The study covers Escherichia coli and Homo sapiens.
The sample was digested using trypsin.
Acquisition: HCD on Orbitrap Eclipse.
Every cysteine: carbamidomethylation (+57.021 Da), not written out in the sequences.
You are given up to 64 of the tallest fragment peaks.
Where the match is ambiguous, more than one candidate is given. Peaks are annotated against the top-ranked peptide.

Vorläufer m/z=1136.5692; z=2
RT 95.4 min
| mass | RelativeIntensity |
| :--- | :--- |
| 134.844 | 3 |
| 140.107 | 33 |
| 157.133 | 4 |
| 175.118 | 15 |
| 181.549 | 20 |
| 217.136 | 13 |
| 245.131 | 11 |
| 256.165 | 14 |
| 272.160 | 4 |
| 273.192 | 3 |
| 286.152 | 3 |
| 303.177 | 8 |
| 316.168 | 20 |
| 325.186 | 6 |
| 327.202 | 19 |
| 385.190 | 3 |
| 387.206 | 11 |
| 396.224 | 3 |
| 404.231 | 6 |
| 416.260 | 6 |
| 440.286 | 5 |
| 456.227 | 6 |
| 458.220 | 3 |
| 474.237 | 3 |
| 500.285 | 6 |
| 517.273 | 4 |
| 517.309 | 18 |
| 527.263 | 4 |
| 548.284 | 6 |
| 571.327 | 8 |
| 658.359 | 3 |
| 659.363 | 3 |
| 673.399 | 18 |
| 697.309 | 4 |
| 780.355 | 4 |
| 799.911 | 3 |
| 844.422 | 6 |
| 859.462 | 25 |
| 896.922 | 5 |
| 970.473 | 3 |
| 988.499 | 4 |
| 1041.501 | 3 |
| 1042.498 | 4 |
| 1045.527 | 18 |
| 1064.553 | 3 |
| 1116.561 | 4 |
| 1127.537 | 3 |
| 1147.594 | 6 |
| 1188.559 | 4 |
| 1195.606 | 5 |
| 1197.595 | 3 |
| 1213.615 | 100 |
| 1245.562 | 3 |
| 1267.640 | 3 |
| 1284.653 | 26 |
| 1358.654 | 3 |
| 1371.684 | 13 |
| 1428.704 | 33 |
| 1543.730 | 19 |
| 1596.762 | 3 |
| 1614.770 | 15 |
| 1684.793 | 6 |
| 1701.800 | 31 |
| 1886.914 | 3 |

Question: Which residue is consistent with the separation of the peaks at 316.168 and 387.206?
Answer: Measured gap 71.038 versus residue mass 71.037: a match to alanine (A).

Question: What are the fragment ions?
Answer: y1 = 175.118; y2 = 303.177; y3 = 416.260; y4 = 517.309; y6 = 673.399; y8 = 859.462; y9 = 988.499; y10 = 1045.527; y11 = 1116.561; y12 = 1213.615; y13 = 1284.653; y14 = 1371.684; y15 = 1428.704; y16 = 1543.730; y17 = 1614.770; y18 = 1701.800; b2 = 245.131; b3 = 316.168; b4 = 387.206; b5 = 571.327; b6 = 658.359; b8 = 844.422; y2-NH3 = 286.152; y4-NH3 = 500.285; y12-H2O = 1195.606; y17-H2O = 1596.762; b10-H2O = 970.473; b11-H2O = 1041.501; a2 = 217.136; AK(+56.03) internal = 256.165; K(+56.03)S internal = 272.160; AAK(+56.03) internal = 327.202; LAAK(+56.03) internal = 440.286; K(+56.03)SAD internal = 458.220

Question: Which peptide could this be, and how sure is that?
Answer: MLAAK(+56.03)SADGSAPAGEGEGVTLQR (strong, 90%)

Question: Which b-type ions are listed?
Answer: b2, b3, b4, b5, b6 and b8.

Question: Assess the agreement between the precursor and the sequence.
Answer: The error is +3.2 ppm, given a calculated m/z of 1136.5655.